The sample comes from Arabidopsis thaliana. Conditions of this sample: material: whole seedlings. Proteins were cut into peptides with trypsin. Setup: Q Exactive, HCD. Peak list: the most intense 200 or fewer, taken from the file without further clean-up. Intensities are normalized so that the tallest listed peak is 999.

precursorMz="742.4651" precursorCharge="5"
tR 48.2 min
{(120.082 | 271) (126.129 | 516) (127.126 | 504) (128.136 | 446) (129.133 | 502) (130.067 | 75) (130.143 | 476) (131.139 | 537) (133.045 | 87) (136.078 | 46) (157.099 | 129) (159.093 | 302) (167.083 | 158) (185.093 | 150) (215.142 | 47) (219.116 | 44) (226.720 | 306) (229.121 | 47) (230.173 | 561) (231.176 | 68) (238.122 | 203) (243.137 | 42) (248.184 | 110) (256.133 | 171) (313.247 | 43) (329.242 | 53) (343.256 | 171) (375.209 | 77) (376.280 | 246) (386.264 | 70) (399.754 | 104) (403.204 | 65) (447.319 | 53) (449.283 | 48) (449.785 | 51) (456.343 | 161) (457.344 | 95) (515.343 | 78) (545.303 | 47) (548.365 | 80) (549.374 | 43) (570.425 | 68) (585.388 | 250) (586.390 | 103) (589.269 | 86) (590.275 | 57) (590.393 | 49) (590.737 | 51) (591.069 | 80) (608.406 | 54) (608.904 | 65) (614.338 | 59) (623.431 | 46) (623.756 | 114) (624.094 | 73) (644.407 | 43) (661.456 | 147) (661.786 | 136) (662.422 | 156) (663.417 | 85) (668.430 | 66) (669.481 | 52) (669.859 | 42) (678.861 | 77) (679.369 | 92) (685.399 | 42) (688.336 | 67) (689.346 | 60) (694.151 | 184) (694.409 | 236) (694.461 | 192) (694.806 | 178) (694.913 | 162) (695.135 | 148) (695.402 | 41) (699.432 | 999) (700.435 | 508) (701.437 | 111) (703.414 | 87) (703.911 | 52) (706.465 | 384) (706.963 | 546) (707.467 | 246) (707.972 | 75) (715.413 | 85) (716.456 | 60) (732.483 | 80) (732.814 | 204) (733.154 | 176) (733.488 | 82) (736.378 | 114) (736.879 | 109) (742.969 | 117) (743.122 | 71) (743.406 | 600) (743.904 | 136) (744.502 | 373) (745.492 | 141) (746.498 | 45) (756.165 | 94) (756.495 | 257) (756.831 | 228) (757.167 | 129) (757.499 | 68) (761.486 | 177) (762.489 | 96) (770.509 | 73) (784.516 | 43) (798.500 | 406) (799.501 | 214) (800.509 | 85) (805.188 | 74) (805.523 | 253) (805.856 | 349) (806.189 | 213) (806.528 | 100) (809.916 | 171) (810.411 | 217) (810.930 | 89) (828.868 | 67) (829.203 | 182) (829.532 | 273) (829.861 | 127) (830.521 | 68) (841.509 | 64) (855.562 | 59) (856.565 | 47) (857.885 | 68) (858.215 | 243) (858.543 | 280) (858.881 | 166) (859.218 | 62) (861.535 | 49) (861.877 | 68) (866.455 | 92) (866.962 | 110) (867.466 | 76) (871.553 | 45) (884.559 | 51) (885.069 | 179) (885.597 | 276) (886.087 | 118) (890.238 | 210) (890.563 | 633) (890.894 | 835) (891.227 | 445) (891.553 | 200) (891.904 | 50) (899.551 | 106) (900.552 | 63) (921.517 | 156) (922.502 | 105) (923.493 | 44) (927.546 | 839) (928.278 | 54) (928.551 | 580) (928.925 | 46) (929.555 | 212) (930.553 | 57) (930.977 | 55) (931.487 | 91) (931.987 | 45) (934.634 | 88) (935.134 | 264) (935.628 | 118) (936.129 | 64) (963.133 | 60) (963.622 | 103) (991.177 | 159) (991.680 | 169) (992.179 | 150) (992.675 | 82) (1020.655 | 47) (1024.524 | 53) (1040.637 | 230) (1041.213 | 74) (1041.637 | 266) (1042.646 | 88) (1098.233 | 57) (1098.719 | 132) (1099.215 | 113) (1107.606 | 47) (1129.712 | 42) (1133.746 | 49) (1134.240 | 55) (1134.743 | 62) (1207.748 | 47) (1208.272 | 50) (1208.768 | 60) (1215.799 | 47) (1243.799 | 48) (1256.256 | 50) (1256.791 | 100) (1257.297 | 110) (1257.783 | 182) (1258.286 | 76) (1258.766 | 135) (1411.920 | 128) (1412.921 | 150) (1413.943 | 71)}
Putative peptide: [+229.1629]-ILENVELPSAFADVIVK[+229.1629]PVNK[+229.1629]PVTAK[+229.1629], 99%
Molecular formula: C161[13C]16H295N35[15N]4O45 | Calculated mass: 3707.2412 Da | Precursor mass error: +12.9 ppm | Explained intensity: 59% | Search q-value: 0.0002
Interpreted peaks: b4 699.432, b6 927.546, y19^3 M+2 890.894, y19^3 M+1 890.563, b6 M+1 928.551, tag ion 230.173, y9^2 M+1 706.963, reporter ion 131.139, reporter ion 126.129, b4 M+1 700.435, reporter ion 127.126, reporter ion 129.133, reporter ion 130.143, reporter ion 128.136, y19^3 M+3 891.227, b5 798.500, y9^2 706.465, y5 744.502, y17^3 M+2 829.532, immonium F 120.082, b7 M+1 1041.637, b3 585.388, y9^2 M+2 707.467, y1 376.280, b7 1040.637, b5 M+1 799.501, b6 M+2 929.555, y19^3 890.238, y14^3 M+1 732.814, int(PSA-18) 238.122, y13^3 694.151, y17^3 M+1 829.203, y14^3 M+2 733.154, int(PSA) 256.133, b1 343.256, y12^2 M+1 991.680, b2 456.343, y12^2 991.177, y12^2 M+2 992.179, y9 M+1 1412.921, y5 M+1 745.492, y14^2 M+1 1098.719, y9 1411.920, y17^3 M+3 829.861, y14^2 M+2 1099.215, b4 M+2 701.437, a6 899.551, b3 M+1 586.390, b2 M+1 457.344, y15^3 756.165, b7 M+2 1042.646, y11^2 934.634, int(PSAFAD) 589.269, b5 M+2 800.509, y14^3 M+3 733.488, y12^2 M+3 992.675, y14^3 732.483, y3 548.365, y10^3 M+2 591.069, y9^2 M+3 707.972, y16^3 805.188, a5 770.509, y9 M+2 1413.943, int(IVK[+229.1629]) 570.425, tag ion M+1 231.176, y18^3 857.885, y17^3 828.868, int(K[+229.1629]PVN) 668.430, int(PSAF) 403.204, y7^2 M+1 608.904, a6 M+1 900.552, y15^2 M+2 1134.743, b6 M+3 930.553, int(PSAFAD) M+1 590.275, y14^2 1098.233, y15^2 M+1 1134.240, y7^2 608.406, y2 447.319, y10^3 M+1 590.737, y15^2 1133.746, y10^3 590.393, y7 1215.799, y11^3 623.431, y5 M+2 746.498, y3 M+1 549.374